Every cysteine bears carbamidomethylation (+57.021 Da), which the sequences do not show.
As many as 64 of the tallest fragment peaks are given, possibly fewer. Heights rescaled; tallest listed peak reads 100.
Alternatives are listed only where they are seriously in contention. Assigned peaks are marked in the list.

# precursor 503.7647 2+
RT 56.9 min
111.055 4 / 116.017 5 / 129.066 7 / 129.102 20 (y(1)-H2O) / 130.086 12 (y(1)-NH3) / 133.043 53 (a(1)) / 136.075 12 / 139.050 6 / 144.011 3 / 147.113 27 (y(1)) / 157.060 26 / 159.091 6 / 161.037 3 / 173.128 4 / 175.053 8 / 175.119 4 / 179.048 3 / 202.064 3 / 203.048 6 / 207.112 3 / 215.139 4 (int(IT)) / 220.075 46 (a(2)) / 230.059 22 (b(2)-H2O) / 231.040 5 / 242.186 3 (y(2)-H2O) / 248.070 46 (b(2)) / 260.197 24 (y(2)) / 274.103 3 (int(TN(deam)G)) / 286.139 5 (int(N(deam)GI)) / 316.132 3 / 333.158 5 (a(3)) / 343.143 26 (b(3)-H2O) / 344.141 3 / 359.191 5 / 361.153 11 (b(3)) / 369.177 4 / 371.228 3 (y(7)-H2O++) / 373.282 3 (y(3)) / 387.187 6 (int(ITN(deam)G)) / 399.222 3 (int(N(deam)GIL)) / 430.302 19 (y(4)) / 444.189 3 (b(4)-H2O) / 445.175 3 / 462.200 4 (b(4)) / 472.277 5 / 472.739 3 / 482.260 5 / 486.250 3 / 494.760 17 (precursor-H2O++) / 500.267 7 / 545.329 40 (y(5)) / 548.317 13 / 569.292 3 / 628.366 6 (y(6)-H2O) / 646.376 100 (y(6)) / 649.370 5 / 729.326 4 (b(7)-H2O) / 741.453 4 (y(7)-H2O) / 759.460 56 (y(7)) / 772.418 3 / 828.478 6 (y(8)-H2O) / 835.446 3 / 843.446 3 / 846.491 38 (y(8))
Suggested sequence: CSITN(deam)GILK
P(correct): 0.99
Calculated mass: 1005.5165 Da
Precursor mass error: -1.6 ppm
Intensity explained: 78%

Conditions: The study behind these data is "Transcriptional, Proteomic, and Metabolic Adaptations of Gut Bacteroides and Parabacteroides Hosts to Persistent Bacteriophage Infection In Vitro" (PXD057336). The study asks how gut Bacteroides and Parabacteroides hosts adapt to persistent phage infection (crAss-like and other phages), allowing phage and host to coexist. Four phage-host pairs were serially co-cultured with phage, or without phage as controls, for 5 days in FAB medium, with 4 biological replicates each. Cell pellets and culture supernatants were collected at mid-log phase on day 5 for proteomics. Protease: trypsin. Note that the data were acquired on Orbitrap Exploris 480 with HCD fragmentation.